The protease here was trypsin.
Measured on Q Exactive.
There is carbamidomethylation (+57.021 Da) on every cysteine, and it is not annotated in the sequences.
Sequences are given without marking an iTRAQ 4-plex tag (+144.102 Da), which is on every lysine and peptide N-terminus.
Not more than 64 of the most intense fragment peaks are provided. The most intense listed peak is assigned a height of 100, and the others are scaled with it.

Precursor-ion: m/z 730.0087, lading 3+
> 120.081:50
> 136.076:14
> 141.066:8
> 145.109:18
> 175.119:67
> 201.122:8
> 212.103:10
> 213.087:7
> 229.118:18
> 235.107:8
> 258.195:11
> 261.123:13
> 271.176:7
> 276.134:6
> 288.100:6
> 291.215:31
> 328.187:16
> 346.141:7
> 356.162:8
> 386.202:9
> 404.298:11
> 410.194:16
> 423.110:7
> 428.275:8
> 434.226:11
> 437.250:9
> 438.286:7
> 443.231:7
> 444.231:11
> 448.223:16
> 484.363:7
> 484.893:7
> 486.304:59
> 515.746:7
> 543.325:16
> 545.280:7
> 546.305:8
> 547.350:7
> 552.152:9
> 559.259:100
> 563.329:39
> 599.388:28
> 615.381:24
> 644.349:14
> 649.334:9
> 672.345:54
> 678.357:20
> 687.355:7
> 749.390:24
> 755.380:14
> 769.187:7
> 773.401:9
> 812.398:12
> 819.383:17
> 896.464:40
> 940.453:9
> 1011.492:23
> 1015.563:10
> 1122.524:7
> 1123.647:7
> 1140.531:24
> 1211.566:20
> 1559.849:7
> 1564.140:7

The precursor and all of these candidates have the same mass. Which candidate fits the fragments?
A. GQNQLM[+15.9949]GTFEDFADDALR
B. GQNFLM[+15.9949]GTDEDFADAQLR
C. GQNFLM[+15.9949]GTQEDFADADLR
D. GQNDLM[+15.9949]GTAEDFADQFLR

D (GQNDLM[+15.9949]GTAEDFADQFLR).

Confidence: 99%
Marked peaks:
immonium F: 120.081
cleaved tag: 145.109
y1: 175.119
DL-CO internal: 201.122
DL internal: 229.118
y2-NH3: 271.176
QF internal: 276.134
b3: 444.231
y4-NH3: 546.305
b4: 559.259
y4: 563.329
a5: 644.349
b5: 672.345
y5: 678.357
y6: 749.390
b6-CH4SO: 755.380
b7-CH4SO: 812.398
b6: 819.383
y7: 896.464
y8: 1011.492
y9-H2O: 1122.524
y9: 1140.531
y10: 1211.566